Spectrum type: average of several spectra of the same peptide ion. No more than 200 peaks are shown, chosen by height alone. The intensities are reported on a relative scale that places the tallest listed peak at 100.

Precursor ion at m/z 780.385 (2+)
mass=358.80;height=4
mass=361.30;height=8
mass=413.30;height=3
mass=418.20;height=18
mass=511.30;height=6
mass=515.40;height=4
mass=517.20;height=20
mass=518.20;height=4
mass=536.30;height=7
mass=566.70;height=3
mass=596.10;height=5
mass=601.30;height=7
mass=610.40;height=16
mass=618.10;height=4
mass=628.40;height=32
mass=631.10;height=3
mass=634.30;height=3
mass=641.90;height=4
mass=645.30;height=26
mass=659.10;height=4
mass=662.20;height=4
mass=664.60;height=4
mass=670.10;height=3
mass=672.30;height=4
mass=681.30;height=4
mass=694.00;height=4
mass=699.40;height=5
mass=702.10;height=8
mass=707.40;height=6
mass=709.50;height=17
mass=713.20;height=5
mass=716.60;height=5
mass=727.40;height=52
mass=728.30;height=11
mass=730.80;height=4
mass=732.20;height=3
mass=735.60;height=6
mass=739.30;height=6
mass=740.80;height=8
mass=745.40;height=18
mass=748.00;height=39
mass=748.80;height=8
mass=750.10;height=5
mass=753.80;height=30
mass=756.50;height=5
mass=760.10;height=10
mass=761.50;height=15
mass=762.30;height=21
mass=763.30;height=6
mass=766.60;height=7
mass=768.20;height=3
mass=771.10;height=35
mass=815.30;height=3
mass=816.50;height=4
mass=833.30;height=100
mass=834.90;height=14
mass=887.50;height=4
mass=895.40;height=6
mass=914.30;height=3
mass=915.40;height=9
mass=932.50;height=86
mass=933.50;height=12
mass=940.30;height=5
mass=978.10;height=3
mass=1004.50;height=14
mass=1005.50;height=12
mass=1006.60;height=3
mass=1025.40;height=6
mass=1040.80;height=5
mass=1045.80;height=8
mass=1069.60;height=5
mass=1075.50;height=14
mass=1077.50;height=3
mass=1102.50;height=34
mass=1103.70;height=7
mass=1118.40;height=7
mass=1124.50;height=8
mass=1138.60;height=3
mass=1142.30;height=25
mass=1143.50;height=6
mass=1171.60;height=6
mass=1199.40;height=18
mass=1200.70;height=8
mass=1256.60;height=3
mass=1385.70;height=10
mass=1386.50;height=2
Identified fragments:
833.30: y8
932.50: y9
727.40: b7
771.10: precursor-H2O²⁺
1102.50: y11
628.40: b6
645.30: y6
1142.30: b11
517.20: y5
1199.40: b12
418.20: y4
709.50: b7-H2O
610.40: b6-H2O
933.50: y9 M+1
728.30: b7 M+1
1385.70: b14
915.40: b9
1124.50: b11-H2O
361.30: y3
1103.70: y11 M+1
1143.50: b11 M+1
1025.40: b10-H2O
518.20: y5 M+1
815.30: y8-H2O
1256.60: b13
1386.50: b14 M+1
Possible peptides:
* GWDVGIVGMQVGGER (confident)
PTMs: none; Monoisotopic mass: 1558.7562 Da; From protein: Probable peptidyl-prolyl cis-trans isomerase C27F1.06c (SPAC27F1.06c, Q10175)

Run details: The specimen is from Schizosaccharomyces pombe. Frag. method: CID. Fragments were measured at unit resolution, so match them within 0.5 m/z.